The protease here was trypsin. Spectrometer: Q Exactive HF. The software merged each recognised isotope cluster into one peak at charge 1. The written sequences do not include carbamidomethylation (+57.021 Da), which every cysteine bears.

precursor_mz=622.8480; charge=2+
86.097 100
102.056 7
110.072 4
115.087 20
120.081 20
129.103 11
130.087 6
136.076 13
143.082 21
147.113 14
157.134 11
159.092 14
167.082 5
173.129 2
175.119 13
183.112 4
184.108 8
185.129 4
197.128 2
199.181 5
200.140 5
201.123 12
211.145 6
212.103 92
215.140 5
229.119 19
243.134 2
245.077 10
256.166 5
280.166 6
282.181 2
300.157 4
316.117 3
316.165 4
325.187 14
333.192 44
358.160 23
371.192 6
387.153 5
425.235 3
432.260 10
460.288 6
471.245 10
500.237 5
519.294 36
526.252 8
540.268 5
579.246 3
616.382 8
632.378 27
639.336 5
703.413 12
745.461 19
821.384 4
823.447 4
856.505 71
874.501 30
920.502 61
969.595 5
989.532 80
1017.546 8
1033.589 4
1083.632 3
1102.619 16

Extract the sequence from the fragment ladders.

For precursor m/z 622.8480 and charge 2+: neutral mass 1243.681 Da.

Beginning at water plus a proton (19.018), read the y ions from the C-terminus:
y1 147.113: +128.095 = K
y2 333.192: +186.079 = W
y3 432.260: +99.068 = V
y4 519.294: +87.034 = S
y5 632.378: +113.084 = L/I
y6 745.461: +113.083 = L/I
y7 874.501: +129.040 = E
y8 989.532: +115.031 = D
y9 1102.619: +113.087 = L/I
From the final y ion to the full peptide (MH+): 142.07 = a mass that would fit A + A

Stepping through the b ions from the N-terminus, beginning from a proton (1.007):
b2 143.082: +142.075 = a mass that would fit A + A
b3 256.166: +113.084 = L/I
b4 371.192: +115.026 = D
b5 500.237: +129.045 = E

Partial sequence: [142.075 Da]LDELLSVWK. Any L could be I.

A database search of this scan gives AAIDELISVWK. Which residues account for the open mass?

142.075: AA, 142.074 by calculation
Calculated mass 1243.681 Da; observed 1243.681 Da.

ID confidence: firm, 99%
Fragment annotation:
86.097  imm(L/I)
989.532  y8
333.192  y2
519.294  y4
874.501  y7
632.378  y5
358.160  internal IDE
143.082  b2
115.087  a2
745.461  y6
229.119  internal ID
1102.619  y9
147.113  y1
159.092  imm(W)
201.123  internal IS
129.103  y1-H2O
157.134  internal AI-CO
471.245  internal IDEL
245.077  internal DE
432.260  y3
102.056  imm(E)
371.192  b4
130.087  y1-NH3
500.237  b5
256.166  b3
215.140  internal EL-CO
185.129  internal AI
183.112  internal IS-H2O
300.157  internal AID
316.165  y2-NH3
243.134  internal EL
173.129  internal IS-CO